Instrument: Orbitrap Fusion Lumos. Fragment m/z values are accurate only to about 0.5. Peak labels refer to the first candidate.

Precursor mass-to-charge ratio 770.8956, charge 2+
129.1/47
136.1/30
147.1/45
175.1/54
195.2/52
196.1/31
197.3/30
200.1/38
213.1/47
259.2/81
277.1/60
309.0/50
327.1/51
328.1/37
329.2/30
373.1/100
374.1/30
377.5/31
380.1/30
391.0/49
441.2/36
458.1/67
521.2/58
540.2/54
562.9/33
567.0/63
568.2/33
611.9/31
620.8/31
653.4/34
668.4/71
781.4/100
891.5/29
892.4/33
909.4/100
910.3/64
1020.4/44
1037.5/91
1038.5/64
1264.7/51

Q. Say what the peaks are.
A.
| m/z | ion |
|---|---|
| 129.1 | y1-18 |
| 136.1 | immonium Y |
| 147.1 | y1 |
| 277.1 | b2 |
| 373.1 | b3-18 |
| 391.0 | b3 |
| 668.4 | y5 |
| 781.4 | y6 |
| 891.5 | y7-18 |
| 909.4 | y7 |
| 910.3 | y7 iso1 |
| 1037.5 | y8 |
| 1038.5 | y8 iso1 |
| 1264.7 | y10 |

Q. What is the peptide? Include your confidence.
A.
- EM[Oxidation]NIQQLTTYRK (high, 99%)

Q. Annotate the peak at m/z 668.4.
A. m/z 668.4 = y5; the last 5 residues (TTYRK), charge 1+.

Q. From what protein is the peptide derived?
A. Calretinin (Calb2, Q08331), residues 234 to 245.